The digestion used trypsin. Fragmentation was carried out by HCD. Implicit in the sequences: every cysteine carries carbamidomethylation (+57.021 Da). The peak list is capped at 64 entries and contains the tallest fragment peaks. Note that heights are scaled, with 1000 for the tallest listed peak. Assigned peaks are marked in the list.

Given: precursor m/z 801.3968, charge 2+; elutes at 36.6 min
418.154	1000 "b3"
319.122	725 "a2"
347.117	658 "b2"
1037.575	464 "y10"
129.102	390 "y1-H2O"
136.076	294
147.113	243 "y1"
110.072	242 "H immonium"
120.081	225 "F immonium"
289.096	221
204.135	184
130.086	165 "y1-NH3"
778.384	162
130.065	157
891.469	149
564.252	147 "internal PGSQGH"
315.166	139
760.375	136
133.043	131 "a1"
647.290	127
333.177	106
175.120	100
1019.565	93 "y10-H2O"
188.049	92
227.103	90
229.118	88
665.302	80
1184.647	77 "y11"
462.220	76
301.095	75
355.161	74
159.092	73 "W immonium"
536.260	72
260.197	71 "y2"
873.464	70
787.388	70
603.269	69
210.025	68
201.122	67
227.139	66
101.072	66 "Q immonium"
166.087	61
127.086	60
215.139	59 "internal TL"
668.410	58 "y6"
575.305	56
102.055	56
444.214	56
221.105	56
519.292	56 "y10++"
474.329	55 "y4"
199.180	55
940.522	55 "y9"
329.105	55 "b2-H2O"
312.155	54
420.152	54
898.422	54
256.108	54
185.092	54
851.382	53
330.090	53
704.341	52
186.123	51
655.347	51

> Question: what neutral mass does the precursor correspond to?
Mass (neutral) 1600.779 Da, computed as (m/z − 1.00728) × 2.

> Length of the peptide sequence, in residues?
The peptide is 14 residues long.

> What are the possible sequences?
CWAFPGSQGHTLIK (near certain, 99%)

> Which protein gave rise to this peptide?
SUN domain-containing protein 3 (SUN3, Q8TAQ9), residues 239 to 252.

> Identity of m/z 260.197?
At m/z 260.197 the ion is y2, which denotes the last 2 residues (IK), charge 1+.